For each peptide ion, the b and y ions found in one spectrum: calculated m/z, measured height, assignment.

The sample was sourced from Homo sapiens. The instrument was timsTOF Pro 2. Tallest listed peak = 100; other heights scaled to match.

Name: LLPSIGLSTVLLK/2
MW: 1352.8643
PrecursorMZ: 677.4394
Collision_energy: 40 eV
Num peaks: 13
260.197 51 y2+
373.281 36 y3+
472.349 44 y4+
524.344 36 b5+
573.397 29 y5+
581.366 5 b6+
660.429 46 y6+
773.513 5 y7+
830.535 48 y8+
943.619 100 y9+
981.598 26 b10+
1030.651 43 y10+
1127.703 30 y11+

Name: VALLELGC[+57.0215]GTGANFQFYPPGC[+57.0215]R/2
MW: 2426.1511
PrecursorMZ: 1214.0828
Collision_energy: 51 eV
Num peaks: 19
392.171 36 y3+
397.281 35 b4+
489.224 27 y4+
526.324 50 b5+
586.277 100 y5+
639.408 30 b6+
696.429 21 b7+
749.340 22 y6+
856.460 34 b8+
896.408 54 y7+
913.481 18 b9+
1014.529 20 b10+
1024.467 21 y8+
1071.550 23 b11+
1142.587 35 b12+
1285.578 8 y10+
1356.615 25 y11+
1413.637 19 y12+
1571.706 24 y14+

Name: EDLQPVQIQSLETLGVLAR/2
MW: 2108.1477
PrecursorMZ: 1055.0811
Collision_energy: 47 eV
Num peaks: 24
245.077 51 b2+
246.156 68 y2+
358.161 48 b3+
359.240 100 y3+
458.309 49 y4+
486.219 43 b4+
515.330 12 y5+
583.272 29 b5+
628.414 24 y6+
682.341 34 b6+
729.462 59 y7+
810.399 28 b7+
858.504 32 y8+
923.483 11 b8+
971.588 38 y9+
1051.542 25 b9+
1058.620 46 y10+
1138.574 12 b10+
1186.679 37 y11+
1251.658 44 b11+
1299.763 26 y12+
1427.822 15 y13+
1594.832 25 b14+
1623.943 29 y15+

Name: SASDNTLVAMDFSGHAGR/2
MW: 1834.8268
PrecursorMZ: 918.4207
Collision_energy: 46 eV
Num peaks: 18
303.178 37 y3+
440.236 42 y4+
475.178 30 b5+
497.258 75 y5+
576.226 46 b6+
584.290 37 y6+
689.310 44 b7+
731.358 54 y7+
788.378 31 b8+
846.385 100 y8+
859.416 33 b9+
977.426 50 y9+
1048.463 79 y10+
1147.531 64 y11+
1252.551 37 b12+
1260.615 38 y12+
1361.663 11 y13+
1533.664 23 b15+

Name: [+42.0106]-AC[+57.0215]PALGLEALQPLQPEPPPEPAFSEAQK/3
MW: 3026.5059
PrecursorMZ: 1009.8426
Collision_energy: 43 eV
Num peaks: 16
274.086 82 b2+
442.175 74 b4+
555.260 42 b5+
612.281 100 b6+
649.325 76 y12++
725.365 77 b7+
762.372 64 y14++
780.389 51 y7+
854.408 26 b8+
877.441 11 y8+
925.445 32 b9+
931.470 81 y17++
995.499 49 y18++
1038.529 64 b10+
1237.134 23 y23++
1297.642 50 y12+

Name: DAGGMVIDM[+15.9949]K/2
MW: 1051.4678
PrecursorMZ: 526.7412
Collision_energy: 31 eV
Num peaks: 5
301.114 41 b4+
531.223 28 b6+
752.368 30 y6+
809.390 31 y7+
866.411 100 y8+

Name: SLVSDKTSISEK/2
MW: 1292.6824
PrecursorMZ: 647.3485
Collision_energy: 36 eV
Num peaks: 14
300.192 100 b3+
363.187 71 y3+
476.271 40 y4+
502.251 49 b5+
563.304 46 y5+
664.351 55 y6+
731.393 64 b7+
792.446 44 y7+
818.425 28 b8+
907.473 36 y8+
931.509 57 b9+
994.505 91 y9+
1093.573 84 y10+
1147.584 38 b11+

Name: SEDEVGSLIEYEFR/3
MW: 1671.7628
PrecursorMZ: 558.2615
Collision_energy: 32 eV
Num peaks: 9
217.082 71 b2+
560.220 100 b5+
614.293 62 y4+
617.241 49 b6+
704.273 75 b7+
743.336 64 y5+
817.357 50 b8+
856.420 47 y6+
969.504 83 y7+

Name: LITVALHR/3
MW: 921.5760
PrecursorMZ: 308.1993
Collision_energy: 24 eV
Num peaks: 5
312.178 30 y2+
425.262 54 y3+
496.299 100 y4+
595.367 31 y5+
696.415 53 y6+

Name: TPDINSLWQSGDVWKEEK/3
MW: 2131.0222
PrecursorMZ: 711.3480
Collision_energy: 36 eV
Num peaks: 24
405.198 54 y3+
409.724 65 y6++
427.219 42 b4+
533.293 38 y4+
628.294 26 b6+
719.372 72 y5+
741.378 39 b7+
752.875 53 y12++
796.391 60 y13++
818.441 30 y6+
853.413 100 y14++
909.955 31 y15++
927.457 52 b8+
928.944 55 b16++
933.468 39 y7+
967.468 43 y16++
990.489 34 y8+
993.466 25 b17++
1015.995 19 y17++
1055.516 24 b9+
1077.521 62 y9+
1205.580 37 y10+
1314.596 37 b12+
1591.775 26 y13+

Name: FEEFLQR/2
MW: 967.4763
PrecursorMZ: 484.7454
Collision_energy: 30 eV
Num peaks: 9
277.118 44 b2+
303.178 12 y2+
406.161 12 b3+
416.262 21 y3+
553.229 15 b4+
563.330 47 y4+
666.313 10 b5+
692.373 100 y5+
821.415 41 y6+

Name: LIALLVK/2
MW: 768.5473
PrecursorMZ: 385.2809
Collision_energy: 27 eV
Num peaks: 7
298.213 34 b3+
359.265 19 y3+
411.297 26 b4+
472.349 41 y4+
543.386 100 y5+
623.449 22 b6+
656.471 16 y6+